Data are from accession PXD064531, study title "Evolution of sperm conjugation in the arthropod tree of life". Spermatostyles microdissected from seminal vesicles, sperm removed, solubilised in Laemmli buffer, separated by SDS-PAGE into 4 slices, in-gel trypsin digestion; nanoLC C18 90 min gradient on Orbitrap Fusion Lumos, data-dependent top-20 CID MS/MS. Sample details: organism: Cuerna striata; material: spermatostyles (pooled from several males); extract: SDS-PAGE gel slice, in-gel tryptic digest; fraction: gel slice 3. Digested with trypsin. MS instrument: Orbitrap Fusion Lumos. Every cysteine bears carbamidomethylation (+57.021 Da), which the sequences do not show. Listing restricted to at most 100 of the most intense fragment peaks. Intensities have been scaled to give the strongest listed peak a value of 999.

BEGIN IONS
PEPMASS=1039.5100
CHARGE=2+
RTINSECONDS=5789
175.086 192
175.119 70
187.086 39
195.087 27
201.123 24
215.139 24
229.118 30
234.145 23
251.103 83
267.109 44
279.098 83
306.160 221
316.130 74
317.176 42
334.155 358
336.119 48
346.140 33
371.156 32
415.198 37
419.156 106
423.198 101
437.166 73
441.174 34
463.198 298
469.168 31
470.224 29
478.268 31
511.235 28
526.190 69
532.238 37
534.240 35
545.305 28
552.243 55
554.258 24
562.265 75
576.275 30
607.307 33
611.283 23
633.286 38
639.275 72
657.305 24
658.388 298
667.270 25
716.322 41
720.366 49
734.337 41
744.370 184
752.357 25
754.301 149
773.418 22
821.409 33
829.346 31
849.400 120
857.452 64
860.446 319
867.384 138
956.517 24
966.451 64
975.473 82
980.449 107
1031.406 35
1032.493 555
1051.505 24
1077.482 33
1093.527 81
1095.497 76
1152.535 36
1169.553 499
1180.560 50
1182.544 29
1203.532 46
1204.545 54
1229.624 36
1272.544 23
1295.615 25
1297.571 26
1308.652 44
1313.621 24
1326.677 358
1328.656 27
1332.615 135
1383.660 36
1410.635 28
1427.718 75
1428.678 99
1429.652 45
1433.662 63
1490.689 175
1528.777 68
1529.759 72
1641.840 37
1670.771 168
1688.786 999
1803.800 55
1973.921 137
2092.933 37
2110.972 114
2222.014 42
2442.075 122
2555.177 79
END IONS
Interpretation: DYGTLTTPSADVIHEMLSK
Assignment confidence: 99%
Theoretical neutral mass: 2077.0038 Da; Mass error: +0.8 ppm; Bond coverage: 14 of 18; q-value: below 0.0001
Ions assigned: 1326.677: y_12, 744.370: y_6, 849.400: b_8, 419.156: b_4-H2O, 251.103: a_2, 279.098: b_2, 1427.718: y_13, 437.166: b_4, 1528.777: y_14, 857.452: y_7, 966.451: b_18^2+, 1204.545: b_12-H2O isotope, 336.119: b_3, 1203.532: b_12-H2O, 1308.652: y_12-H2O, 734.337: b_7-H2O, 633.286: b_6-H2O, 1641.840: y_15, 532.238: b_5-H2O, 1229.624: y_11, 821.409: a_8, 607.307: y_5, 478.268: y_4, 752.357: b_7, 956.517: y_8, 234.145: y_2
Another precursor seems to contribute: FWEVISDEHGIDPTGTYHGDSDLQLER, 3+, precursor 1039.48. Ions: 175.119: y_1, 334.155: b_2, 463.198: b_3, 545.305: y_4, 562.265: b_4, 658.388: y_5, 773.418: y_6, 860.446: y_7, 975.473: y_8, 1032.493: y_9, 1169.553: y_10, 1313.621: b_11, 1332.615: y_11, 1433.662: y_12, 1490.689: y_13, 1688.786: y_15, 1973.921: y_18, 2110.972: y_19, 2442.075: y_22, 2555.177: y_23